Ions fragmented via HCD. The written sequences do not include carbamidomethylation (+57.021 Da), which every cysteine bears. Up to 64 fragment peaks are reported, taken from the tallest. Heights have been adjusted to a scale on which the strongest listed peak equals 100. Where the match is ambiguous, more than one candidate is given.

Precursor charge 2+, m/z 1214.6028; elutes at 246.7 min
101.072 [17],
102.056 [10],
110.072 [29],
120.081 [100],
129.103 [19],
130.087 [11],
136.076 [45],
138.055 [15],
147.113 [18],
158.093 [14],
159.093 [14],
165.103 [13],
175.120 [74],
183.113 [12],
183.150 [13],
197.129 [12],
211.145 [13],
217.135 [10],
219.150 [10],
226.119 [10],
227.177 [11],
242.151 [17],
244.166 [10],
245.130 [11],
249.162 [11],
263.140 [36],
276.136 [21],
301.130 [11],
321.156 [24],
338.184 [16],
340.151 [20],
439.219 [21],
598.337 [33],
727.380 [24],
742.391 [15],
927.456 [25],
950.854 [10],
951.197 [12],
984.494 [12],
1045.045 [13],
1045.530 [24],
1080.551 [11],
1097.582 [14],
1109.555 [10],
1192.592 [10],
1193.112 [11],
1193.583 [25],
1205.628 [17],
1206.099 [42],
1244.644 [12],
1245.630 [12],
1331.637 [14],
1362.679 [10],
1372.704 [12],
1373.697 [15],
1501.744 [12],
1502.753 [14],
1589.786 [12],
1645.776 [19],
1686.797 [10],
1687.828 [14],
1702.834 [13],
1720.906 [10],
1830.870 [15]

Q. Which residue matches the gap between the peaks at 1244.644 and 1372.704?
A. Measured gap 128.060 versus residue mass 128.059: a match to glutamine (Q).

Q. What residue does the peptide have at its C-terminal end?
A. R, arginine.

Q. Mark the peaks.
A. immonium F 120.081, y1+ 175.120, immonium Y 136.076, precursor-NH3++ 1206.099, y4+ 598.337, y7+ 927.456, y2-NH3+ 321.156, y5+ 727.380, b4+ 439.219, int FQ 276.136, b3+ 340.151, immonium Q 101.072, y2+ 338.184, b11+ iso1 1373.697, b6+ 742.391, b15+ 1830.870, y1-NH3+ 158.093, b12+ iso1 1502.753, b9+ 1097.582, y10+ 1331.637, b10+ 1244.644, a2+ 183.113, b8+ 984.494, b12+ 1501.744, b11+ 1372.704, b9-NH3+ 1080.551, y17++ 1109.555, immonium E 102.056

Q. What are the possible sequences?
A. [-17.0265]-QVEVFRQNLFQEAEEFLYR - confident

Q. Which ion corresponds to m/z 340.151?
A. m/z 340.151 represents b3+, namely the first 3 residues (QVE), charge 1+.

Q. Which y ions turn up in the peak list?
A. y1, y2, y4, y5, y7, y10 and y17.

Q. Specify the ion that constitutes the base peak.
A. The peak at m/z 120.081 belongs to immonium F, i.e. the immonium ion of phenylalanine.

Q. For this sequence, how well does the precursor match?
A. The m/z calculates to 1214.6002, so the error is +2.1 ppm.